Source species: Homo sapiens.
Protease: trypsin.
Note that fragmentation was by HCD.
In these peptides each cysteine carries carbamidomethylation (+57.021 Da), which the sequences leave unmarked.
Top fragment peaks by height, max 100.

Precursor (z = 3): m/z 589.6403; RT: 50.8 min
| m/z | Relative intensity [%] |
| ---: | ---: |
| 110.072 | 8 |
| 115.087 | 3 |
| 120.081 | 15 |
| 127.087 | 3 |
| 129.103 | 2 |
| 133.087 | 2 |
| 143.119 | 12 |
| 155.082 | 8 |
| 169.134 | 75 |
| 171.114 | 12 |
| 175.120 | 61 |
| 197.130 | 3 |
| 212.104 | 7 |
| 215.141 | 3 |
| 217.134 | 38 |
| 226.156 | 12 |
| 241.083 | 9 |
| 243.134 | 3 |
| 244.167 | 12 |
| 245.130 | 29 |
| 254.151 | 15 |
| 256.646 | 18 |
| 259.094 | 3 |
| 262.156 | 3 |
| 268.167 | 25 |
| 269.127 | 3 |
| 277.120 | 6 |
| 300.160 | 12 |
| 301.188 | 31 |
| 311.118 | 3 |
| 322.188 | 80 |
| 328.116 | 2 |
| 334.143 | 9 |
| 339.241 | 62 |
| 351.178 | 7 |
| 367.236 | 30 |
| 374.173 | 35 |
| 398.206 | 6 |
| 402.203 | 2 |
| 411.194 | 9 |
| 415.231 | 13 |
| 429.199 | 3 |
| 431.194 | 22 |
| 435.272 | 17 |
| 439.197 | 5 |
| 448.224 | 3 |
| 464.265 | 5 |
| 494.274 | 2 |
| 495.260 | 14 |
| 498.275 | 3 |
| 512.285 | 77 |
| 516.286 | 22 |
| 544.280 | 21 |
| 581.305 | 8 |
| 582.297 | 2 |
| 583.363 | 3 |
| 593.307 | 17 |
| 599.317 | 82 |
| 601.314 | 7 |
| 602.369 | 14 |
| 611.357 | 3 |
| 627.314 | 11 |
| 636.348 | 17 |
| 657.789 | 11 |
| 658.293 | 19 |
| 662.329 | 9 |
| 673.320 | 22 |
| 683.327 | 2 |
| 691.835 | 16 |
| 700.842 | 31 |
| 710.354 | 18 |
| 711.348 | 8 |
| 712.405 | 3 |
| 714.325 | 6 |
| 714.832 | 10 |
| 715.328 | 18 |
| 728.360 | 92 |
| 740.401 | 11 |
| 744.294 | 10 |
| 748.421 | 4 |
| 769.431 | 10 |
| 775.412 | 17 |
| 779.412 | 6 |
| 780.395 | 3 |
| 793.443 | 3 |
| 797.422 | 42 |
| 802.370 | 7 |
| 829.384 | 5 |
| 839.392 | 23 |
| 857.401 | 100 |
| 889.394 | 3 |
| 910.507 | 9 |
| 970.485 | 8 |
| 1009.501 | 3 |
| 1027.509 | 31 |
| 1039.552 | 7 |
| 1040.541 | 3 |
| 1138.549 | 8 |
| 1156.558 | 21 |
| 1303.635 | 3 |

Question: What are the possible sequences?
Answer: LGPVPFEGLEESPNGPK [very high, 99%]

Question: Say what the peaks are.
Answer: 244.167 (y2+) | 301.188 (y3+) | 415.231 (y4+) | 512.285 (y5+) | 256.646 (y5++) | 599.317 (y6+) | 300.160 (y6++) | 728.360 (y7+) | 857.401 (y8+) | 970.485 (y9+) | 1027.509 (y10+) | 1156.558 (y11+) | 700.842 (y13++) | 171.114 (b2+) | 268.167 (b3+) | 367.236 (b4+) | 611.357 (b6+) | 740.401 (b7+) | 797.422 (b8+) | 910.507 (b9+) | 1039.552 (b10+) | 129.103 (y1-H2O+) | 226.156 (y2-H2O+) | 398.206 (y4-NH3+) | 495.260 (y5-NH3+) | 581.305 (y6-H2O+) | 710.354 (y7-H2O+) | 839.392 (y8-H2O+) | 1009.501 (y10-H2O+) | 1138.549 (y11-H2O+) | 691.835 (y13-H2O++) | 779.412 (b8-H2O+) | 143.119 (a2+) | 339.241 (a4+) | 583.363 (a6+) | 712.405 (a7+) | 769.431 (a8+) | 127.087 (internal-GP-CO) | 155.082 (internal-GP) | 169.134 (internal-PV-CO) | 197.130 (internal-PV) | 212.104 (internal-PN) | 215.141 (internal-LE-CO) | 217.134 (internal-PF-CO) | 241.083 (internal-EE-H2O) | 243.134 (internal-LE) | 245.130 (internal-PF) | 254.151 (internal-GPV) | 259.094 (internal-EE) | 269.127 (internal-PNG) | 277.120 (internal-FE) | 334.143 (internal-FEG) | 374.173 (internal-PFE) | 429.199 (internal-EGLE) | 431.194 (internal-PFEG) | 544.280 (internal-PFEGL) | 627.314 (internal-PVPFEG) | 673.320 (internal-PFEGLE) | 120.081 (immonium F)

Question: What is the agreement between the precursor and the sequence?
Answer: The error is +5.9 ppm, given a calculated m/z of 589.6368.